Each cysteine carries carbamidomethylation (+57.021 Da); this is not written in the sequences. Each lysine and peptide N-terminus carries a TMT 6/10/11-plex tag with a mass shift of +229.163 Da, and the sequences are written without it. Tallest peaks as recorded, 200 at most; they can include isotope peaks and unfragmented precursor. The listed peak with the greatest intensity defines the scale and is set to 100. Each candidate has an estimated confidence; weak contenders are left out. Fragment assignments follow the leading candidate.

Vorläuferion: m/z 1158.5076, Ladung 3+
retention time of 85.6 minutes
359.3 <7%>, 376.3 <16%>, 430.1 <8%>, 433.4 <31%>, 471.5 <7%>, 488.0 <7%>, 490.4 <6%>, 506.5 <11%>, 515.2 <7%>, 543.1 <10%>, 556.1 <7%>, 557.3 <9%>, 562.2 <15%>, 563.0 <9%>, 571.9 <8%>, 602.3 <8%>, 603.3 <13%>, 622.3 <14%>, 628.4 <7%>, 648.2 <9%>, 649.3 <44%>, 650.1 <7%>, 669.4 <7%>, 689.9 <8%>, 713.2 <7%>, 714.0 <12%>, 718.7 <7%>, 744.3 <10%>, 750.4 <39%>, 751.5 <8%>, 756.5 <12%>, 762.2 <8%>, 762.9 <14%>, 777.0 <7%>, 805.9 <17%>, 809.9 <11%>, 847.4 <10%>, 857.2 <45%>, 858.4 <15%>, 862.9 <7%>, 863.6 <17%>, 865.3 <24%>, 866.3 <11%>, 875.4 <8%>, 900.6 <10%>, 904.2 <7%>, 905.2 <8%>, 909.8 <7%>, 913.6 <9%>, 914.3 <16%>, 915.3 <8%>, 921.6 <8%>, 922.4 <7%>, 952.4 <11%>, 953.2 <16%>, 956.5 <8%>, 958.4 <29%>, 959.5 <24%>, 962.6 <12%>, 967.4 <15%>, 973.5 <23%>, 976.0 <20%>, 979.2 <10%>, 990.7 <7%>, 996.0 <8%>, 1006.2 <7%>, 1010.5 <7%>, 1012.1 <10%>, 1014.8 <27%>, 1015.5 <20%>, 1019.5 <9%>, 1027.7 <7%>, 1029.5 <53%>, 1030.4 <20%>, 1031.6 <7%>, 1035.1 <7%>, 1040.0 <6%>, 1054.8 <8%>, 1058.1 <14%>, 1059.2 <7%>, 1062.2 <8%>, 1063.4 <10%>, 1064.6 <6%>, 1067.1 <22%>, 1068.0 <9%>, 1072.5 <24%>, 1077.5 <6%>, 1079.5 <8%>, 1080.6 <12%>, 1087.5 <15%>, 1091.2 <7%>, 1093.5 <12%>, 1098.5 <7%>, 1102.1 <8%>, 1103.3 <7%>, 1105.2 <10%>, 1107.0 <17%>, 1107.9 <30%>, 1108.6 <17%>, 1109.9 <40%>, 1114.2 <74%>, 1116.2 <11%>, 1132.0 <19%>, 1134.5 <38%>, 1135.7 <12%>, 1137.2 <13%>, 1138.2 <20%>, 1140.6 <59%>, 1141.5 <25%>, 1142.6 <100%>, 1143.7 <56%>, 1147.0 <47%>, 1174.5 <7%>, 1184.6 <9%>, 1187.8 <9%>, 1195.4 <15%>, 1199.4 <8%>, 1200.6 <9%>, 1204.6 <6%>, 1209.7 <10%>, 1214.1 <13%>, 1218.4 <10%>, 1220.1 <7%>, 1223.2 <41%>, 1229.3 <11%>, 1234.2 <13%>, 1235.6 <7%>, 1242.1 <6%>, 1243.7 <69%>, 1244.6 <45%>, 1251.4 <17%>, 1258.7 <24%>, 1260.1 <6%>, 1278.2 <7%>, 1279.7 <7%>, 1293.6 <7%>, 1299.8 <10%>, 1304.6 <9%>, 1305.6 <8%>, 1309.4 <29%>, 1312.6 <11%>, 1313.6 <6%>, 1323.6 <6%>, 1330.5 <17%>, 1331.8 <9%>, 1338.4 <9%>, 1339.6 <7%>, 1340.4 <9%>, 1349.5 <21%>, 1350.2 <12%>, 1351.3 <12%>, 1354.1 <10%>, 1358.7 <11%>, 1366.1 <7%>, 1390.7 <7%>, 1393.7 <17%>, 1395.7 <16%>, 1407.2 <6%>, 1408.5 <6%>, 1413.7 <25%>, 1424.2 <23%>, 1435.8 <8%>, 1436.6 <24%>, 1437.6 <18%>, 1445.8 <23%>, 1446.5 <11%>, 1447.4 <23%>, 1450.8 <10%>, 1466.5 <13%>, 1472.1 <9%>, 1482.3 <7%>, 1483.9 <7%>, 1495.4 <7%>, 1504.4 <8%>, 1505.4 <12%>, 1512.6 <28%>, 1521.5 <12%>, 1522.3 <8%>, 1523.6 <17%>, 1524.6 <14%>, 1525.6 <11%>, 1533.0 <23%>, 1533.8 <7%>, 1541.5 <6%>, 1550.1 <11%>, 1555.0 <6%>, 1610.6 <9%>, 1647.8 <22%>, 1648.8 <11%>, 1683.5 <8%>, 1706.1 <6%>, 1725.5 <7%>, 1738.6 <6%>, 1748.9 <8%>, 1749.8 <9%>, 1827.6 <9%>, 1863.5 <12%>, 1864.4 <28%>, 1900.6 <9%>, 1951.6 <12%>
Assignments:
y1 +K	376.3
y3 +EG	562.2
y4 +S	649.3
y5 +T	750.4
y6 +D	865.3
y7 +S	952.4
y10 +DS(ph)D	1349.5
y11 +S	1436.6
y11 2+	718.7
y12 +S	1523.6
y12 2+	762.2
y13 +S	1610.6
y13 2+	805.9
y14 +D	1725.5
y15 2+ +T	914.3
y17 2+ +SD	1014.8
y18 2+ +D	1072.5
y21 2+ +LTS	1223.2
y22 2+ +A	1258.7
y23 2+ +T	1309.4
y26 2+ +SNL	1466.5
b2 +EA	430.1
b5 +LSN	744.3
b7 +LT	958.4
b8 +A	1029.5
b9 +L	1142.6
b10 +T	1243.7
b14	1647.8
b15 +T	1748.9
b17 2+ +DS	976.0
b18 2+ +S	1019.5
y6-H2O	847.4
y10-H3PO4	1251.4
y12-H3PO4 2+	713.2
y13-H3PO4	1512.6
y23-H3PO4 2+	1260.1
b11-H2O	1312.6
b27-H3PO4 2+	1472.1
a4	602.3
y2 or y6 2+	433.4
b19 2+ or y18-H2O 2+	1063.4
y5 M+1	751.5
y6 M+1	866.3
b8 M+1	1030.4
b9 M+1	1143.7
b10 M+1	1244.6
y11 M+1	1437.6
y12 M+1	1524.6
b14 M+1	1648.8
b15 M+1	1749.8
Likeliest peptide: EALSNLTALTSDSDTDSSSDS(ph)DSDTSEGK
Probability correct: 70%
Other contenders: EALSNLTALTSDSDTDSSSDSDS(ph)DTSEGK (prob. 10%); EALSNLTALTSDSDTDSSS(ph)DSDSDTSEGK (prob. 10%)
Neutral mass: 3472.501 Da

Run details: The origin of the sample is Homo sapiens. Recorded for this sample: strain: HEK293T; material: cells; extract: phosphopeptide enrichment (Fe-NTA); fraction: 4. Enzymatic digestion was performed using trypsin. Fragmentation was carried out by CID, with Orbitrap Fusion Lumos as the instrument. Low-resolution MS/MS; allow 0.5 m/z on fragment masses.